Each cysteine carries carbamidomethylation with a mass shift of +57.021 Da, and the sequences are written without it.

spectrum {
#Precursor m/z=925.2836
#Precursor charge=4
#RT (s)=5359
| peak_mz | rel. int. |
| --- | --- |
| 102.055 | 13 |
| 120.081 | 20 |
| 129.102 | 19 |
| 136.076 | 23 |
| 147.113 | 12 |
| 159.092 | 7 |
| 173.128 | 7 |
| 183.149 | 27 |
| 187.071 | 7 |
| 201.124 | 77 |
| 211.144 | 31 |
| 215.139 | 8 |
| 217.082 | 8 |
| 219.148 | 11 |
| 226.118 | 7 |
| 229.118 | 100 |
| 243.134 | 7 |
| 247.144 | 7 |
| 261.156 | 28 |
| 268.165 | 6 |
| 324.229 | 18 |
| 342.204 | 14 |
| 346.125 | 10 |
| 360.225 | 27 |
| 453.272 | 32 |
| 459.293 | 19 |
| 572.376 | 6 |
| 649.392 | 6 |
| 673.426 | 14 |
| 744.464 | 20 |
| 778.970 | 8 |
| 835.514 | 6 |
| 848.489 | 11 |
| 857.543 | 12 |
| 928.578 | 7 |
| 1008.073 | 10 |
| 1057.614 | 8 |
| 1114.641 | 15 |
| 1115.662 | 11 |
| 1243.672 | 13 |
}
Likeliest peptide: DLLPILEPVAQSGKPLLIISEEVEGEALATLVVNK
Probability: 55%
Other candidates: DILPILEPVAQSGKPLLIISEEVEGEALATLVVNK - 20%; DILPILEPVAQSGKPLLIISEEVEGEALATIVVNK - 20%
The sequence fits with Ile and with Leu.
Measured neutral mass: 3697.105 Da
Fragment assignments for the leading candidate: 102.055 E immonium | 129.102 y1-18 | 147.113 y1 | 183.149 int. LP-28 | 187.071 int. EG | 201.124 a2 | 211.144 int. LP | 215.139 int. TL | 217.082 int. SE | 229.118 b2 | 243.134 int. LE | 261.156 y2 | 268.165 int. PVA | 324.229 int. LLP | 342.204 b3 | 346.125 int. SEE | 360.225 y3 | 453.272 int. PILE | 459.293 y4 | 572.376 y5 | 649.392 int. PILEPV | 673.426 y6 | 744.464 y7 | 857.543 y8 | 928.578 y9 | 1057.614 y10 | 1114.641 y11 | 1243.672 y12

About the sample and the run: Enzyme used for proteolysis: trypsin. The instrument in this experiment was Q Exactive Plus; ions were fragmented by HCD.